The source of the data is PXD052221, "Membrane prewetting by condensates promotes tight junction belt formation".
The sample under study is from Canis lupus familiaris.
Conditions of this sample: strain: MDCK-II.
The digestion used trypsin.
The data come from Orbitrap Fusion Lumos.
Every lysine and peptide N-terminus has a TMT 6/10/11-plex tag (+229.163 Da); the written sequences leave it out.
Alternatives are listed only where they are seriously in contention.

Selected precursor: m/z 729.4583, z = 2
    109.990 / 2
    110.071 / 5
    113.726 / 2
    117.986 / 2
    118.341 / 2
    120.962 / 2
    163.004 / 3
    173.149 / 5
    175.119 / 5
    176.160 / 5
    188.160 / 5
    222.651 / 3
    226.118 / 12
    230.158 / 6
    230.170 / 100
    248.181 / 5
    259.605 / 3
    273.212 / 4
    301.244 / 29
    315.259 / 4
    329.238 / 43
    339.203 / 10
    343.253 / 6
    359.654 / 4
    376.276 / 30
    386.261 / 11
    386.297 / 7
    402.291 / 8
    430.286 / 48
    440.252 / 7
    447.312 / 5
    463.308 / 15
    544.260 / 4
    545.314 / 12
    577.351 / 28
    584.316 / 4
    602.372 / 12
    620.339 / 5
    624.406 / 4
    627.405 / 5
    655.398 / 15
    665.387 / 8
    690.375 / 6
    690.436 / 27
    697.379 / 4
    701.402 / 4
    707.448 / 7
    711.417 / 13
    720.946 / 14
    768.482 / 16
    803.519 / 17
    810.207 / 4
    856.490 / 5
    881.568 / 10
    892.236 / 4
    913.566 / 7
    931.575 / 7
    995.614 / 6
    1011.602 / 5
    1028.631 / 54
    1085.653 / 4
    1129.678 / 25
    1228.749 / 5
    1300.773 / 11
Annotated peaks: 376.28 y1 +K, 463.31 y2 +S, 577.35 y3 +N, 690.44 y4 +I, 803.52 y5 +I, 931.58 y6 +Q, 1028.63 y7 +P, 1129.68 y8 +T, 329.24 b1 +V, 430.29 b2 +T, 655.40 b4 +PQ, 768.48 b5 +I, 881.57 b6 +I, 995.61 b7 +N, 913.57 y6-18, 1011.60 y7-17, 301.24 a1, 402.29 a2, 627.41 a4, 720.95 prec-17^2+, 226.12 internal PQ, 339.20 internal PQI, 440.25 internal TPQI, 230.17 intact tag
Potential peptides:
1. VTPQIINSK (prob. 99%)
PTMs: only the fixed ones
Formula: C60[13C]8H118N14[15N]2O18
Explained intensity: 72%
Bond coverage: 8 of 8
Observed mass: 1456.902 Da